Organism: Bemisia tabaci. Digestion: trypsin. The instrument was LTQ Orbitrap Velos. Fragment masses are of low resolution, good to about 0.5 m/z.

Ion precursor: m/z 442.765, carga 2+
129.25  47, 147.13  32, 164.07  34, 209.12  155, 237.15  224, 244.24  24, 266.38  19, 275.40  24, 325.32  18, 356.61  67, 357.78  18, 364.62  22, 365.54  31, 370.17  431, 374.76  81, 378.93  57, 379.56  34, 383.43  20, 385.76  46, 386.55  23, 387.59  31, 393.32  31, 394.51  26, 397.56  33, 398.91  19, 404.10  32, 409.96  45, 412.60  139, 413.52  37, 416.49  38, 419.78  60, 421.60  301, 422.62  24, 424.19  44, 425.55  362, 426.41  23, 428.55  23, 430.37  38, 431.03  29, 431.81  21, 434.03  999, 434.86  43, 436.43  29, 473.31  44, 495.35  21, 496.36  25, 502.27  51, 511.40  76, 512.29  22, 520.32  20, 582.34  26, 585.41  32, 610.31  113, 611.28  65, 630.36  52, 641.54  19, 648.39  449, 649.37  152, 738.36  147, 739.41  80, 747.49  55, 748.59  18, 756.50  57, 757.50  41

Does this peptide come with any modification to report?
Modifications to report: none.

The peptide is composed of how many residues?
The peptide has 7 residues.

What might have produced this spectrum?
HVHVHKK
Posterior probability: 0.99

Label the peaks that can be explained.
y_1 (147.13), y_4 (511.40), y_5 (648.39), y_6 (747.49), b_2 (237.15), b_4 (473.31), b_5 (610.31), b_6 (738.36), a_2 (209.12), a_5 (582.34), p-H2O²⁺ (434.03), y_4 13C (512.29), y_5 13C (649.37), b_6 13C (739.41), y_6 13C (748.59)

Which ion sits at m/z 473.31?
m/z 473.31 is b_4: the first 4 residues (HVHV), charge 1+.

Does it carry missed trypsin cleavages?
Uncut after K6; total 1.

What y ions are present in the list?
y1, y4, y5 and y6.